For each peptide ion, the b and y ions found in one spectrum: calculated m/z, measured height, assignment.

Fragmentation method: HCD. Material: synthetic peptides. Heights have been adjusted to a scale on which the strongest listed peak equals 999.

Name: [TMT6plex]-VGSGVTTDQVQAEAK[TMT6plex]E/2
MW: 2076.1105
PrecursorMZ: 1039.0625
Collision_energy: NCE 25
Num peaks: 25
329.239 330 b1
386.260 70 b2
473.292 120 b3
505.318 160 y2
530.314 80 b4
576.355 450 y3
629.382 360 b5
705.398 150 y4
730.430 140 b6
776.435 220 y5
831.477 140 b7
874.947 100 y15 2+
904.494 230 y6
946.504 829 b8
965.536 999 b15 2+
1003.562 130 y7
1074.563 110 b9
1131.621 559 y8
1173.631 130 b10
1246.648 40 y9
1301.690 70 b11
1347.695 50 y10
1372.727 40 b12
1448.743 110 y11
1501.770 80 b13

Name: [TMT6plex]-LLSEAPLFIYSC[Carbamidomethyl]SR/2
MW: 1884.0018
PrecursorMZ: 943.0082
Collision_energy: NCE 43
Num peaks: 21
175.119 280 y1
262.151 110 y2
343.254 999 b1
422.182 80 y3
456.338 350 b2
509.214 90 y4
543.370 230 b3
672.277 80 y5
672.413 350 b4
743.450 390 b5
785.361 50 y6
840.503 40 b6
932.429 40 y7
953.587 140 b7
1045.514 10 y8
1100.655 50 b8
1142.566 120 y9
1213.603 90 y10
1342.646 30 y11
1429.678 40 y12
1542.762 30 y13

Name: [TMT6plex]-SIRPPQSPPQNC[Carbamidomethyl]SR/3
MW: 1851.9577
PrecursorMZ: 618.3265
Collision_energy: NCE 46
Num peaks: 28
175.119 808 y1
262.151 170 y2
293.697 149 b3 2+
317.202 595 b1
342.224 85 b4 2+
381.172 191 y6 2+
390.750 64 b5 2+
422.182 170 y3
429.698 234 y7 2+
430.286 617 b2
454.779 361 b6 2+
498.295 999 b7 2+
536.225 213 y4
546.822 191 b8 2+
586.387 149 b3
595.348 170 b9 2+
634.296 128 y11 2+
659.377 234 b10 2+
664.283 255 y5
716.399 149 b11 2+
761.336 999 y6
780.493 42 b5
858.389 978 y7
945.421 510 y8
995.584 85 b7
1073.479 106 y9
1170.532 234 y10
1267.585 425 y11

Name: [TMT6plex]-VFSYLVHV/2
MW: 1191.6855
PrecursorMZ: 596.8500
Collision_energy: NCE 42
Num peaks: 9
118.086 20 y1
255.145 849 y2
329.239 420 b1
354.214 40 y3
476.307 250 b2
563.339 849 b3
726.402 999 b4
839.486 669 b5
938.555 130 b6

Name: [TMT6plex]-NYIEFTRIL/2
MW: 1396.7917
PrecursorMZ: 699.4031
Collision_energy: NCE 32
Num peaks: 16
132.102 20 y1
245.186 70 y2
344.213 300 b1
401.287 60 y3
502.335 60 y4
507.276 250 b2
577.314 999 b7 2+
620.361 390 b3
633.856 240 b8 2+
649.403 330 y5
749.403 579 b4
778.446 160 y6
891.530 160 y7
896.472 220 b5
997.519 70 b6
1054.593 160 y8

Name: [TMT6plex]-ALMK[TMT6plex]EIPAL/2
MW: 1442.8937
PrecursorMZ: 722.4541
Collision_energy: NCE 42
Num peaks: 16
203.139 40 y2
300.192 120 y3
301.207 230 b1
413.276 20 y4
414.291 190 b2
451.799 150 b4 2+
515.812 90 y7 2+
516.320 999 b5 2+
545.332 120 b3
572.862 200 b6 2+
621.388 20 b7 2+
656.907 20 b8 2+
902.590 40 b4
1030.617 20 y7
1031.632 80 b5
1144.716 10 b6

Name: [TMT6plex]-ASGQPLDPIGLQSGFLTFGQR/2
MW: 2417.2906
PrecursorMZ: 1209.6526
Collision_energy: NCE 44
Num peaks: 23
175.119 260 y1
301.207 549 b1
303.178 40 y2
360.199 90 y3
388.239 420 b2
445.261 619 b3
507.267 130 y4
573.319 999 b4
608.315 90 y5
670.372 80 b5
721.399 70 y6
783.456 130 b6
868.468 50 y7
898.483 480 b7
925.489 130 y8
1012.521 100 y9
1108.620 30 b9
1140.580 70 y10
1165.641 20 b10
1253.664 40 y11
1310.685 130 y12
1423.769 40 y13
1520.822 649 y14

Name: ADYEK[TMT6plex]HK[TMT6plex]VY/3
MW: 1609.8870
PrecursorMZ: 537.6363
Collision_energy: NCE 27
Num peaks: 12
182.081 310 y1
187.071 138 b2
388.237 517 y4 2+
418.721 207 b5 2+
487.251 930 b6 2+
566.866 723 y5 2+
631.387 551 y6 2+
638.407 930 y3
665.880 723 b7 2+
712.919 310 y7 2+
775.466 999 y4
836.435 482 b5

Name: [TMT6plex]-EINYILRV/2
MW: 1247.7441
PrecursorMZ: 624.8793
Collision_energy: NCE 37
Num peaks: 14
118.086 10 y1
274.187 70 y2
359.213 430 b1
387.271 50 y3
472.297 170 b2
500.355 40 y4
566.340 360 b7 2+
586.340 719 b3
663.419 60 y5
749.403 999 b4
777.462 130 y6
862.487 519 b5
890.546 250 y7
975.571 190 b6

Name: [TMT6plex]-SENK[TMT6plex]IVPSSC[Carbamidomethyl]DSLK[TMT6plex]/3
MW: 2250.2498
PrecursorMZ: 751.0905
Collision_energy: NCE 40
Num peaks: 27
317.202 90 b1
376.276 529 y1
446.245 130 b2
459.276 899 b4 2+
489.360 160 y2
515.818 999 b5 2+
560.288 120 b3
561.787 30 y8 2+
565.353 579 b6 2+
576.392 539 y3
613.879 10 b7 2+
657.395 40 b8 2+
691.419 130 y4
700.911 20 b9 2+
838.440 100 b11 2+
851.449 90 y5
881.956 40 b12 2+
903.513 20 y12 2+
917.546 200 b4
938.481 130 y6
1025.513 130 y7
1030.630 180 b5
1122.566 599 y8
1129.698 130 b6
1221.635 90 y9
1334.719 20 y10
1675.873 10 b11

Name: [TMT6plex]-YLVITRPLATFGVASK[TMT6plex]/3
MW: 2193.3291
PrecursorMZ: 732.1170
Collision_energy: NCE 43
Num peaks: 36
376.276 470 y1
393.234 999 b1
419.255 30 y6 2+
463.308 569 y2
488.313 120 b6 2+
506.318 839 b2
534.345 619 y3
536.839 30 b7 2+
593.381 30 b8 2+
605.386 989 b3
610.366 10 y10 2+
628.900 10 b9 2+
633.413 120 y4
679.424 30 b10 2+
688.417 30 y11 2+
690.435 390 y5
718.470 519 b4
738.940 60 y12 2+
752.958 30 b11 2+
781.469 160 b12 2+
795.482 60 y13 2+
819.518 120 b5
831.003 60 b13 2+
837.503 200 y6
845.017 110 y14 2+
866.522 40 b14 2+
901.559 130 y15 2+
910.038 20 b15 2+
938.551 130 y7
975.619 30 b6
1009.588 100 y8
1072.672 10 b7
1122.672 20 y9
1219.725 180 y10
1256.793 10 b9
1561.930 20 b12

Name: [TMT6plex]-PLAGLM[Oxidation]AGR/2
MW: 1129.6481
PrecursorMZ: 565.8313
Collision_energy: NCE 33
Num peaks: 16
175.119 999 y1
232.140 160 y2
303.178 320 y3
327.223 80 b1
440.307 869 b2
450.213 50 y4
511.344 939 b3
563.297 110 y5
568.366 839 b4
620.318 350 y6
681.450 999 b5
691.356 320 y7
804.440 160 y8
828.485 380 b6
899.522 180 b7
956.544 190 b8